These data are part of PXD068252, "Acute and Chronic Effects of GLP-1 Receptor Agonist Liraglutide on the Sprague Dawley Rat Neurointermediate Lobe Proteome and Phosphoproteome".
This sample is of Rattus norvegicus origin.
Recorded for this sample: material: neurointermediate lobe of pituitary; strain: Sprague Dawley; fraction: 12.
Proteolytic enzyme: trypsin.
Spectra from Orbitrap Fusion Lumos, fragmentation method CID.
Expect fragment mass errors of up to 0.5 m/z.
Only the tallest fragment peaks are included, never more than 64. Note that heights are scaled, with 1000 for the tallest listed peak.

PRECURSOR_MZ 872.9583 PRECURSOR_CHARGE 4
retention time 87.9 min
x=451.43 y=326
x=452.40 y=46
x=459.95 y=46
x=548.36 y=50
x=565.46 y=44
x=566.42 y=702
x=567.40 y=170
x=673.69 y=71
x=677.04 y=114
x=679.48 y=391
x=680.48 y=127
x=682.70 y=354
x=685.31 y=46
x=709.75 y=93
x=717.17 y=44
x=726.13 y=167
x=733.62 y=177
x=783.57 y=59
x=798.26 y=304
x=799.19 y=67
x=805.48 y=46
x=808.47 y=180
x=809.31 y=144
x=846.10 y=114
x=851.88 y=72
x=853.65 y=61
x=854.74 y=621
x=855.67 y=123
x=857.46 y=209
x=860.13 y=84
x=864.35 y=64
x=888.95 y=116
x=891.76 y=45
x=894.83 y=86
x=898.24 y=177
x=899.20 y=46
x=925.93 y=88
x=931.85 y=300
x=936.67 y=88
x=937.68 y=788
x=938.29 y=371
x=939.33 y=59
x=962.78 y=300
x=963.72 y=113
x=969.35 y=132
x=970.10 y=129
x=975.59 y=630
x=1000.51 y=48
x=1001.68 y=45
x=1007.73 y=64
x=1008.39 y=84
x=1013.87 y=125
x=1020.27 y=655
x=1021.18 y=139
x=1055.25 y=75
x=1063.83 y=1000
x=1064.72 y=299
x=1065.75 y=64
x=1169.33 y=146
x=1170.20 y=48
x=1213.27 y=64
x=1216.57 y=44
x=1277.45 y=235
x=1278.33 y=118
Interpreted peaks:
ion	m/z
y1	451.43
y1 13C	452.40
y2-H2O	548.36
y2	566.42
y2 13C	567.40
b8²⁺	677.04
y3	679.48
y3 13C	680.48
y9²⁺	682.70
y10²⁺	726.13
b9²⁺	733.62
y11²⁺	783.57
b10²⁺	798.26
b6	805.48
y4	808.47
b11²⁺	854.74
y17³⁺	857.46
y13²⁺	891.76
b12²⁺	898.24
y5	936.67
b13²⁺	962.78
b14²⁺	1020.27
b15²⁺	1063.83
b17²⁺	1169.33
b19²⁺	1277.45
Shortlist:
* (+304.21)-GDGTAVDK(+304.21)LELSEDSPNSEQELDK(+304.21), probability 99%
Elemental formula: C129[13C]21H245N31[15N]6O56
Theoretical neutral mass: 3487.7988 Da
Precursor mass error: +1.5 ppm
Bonds covered: 16 of 23
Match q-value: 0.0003
Order not shown by the fragments: G1-V6, P16-N17, S18-E19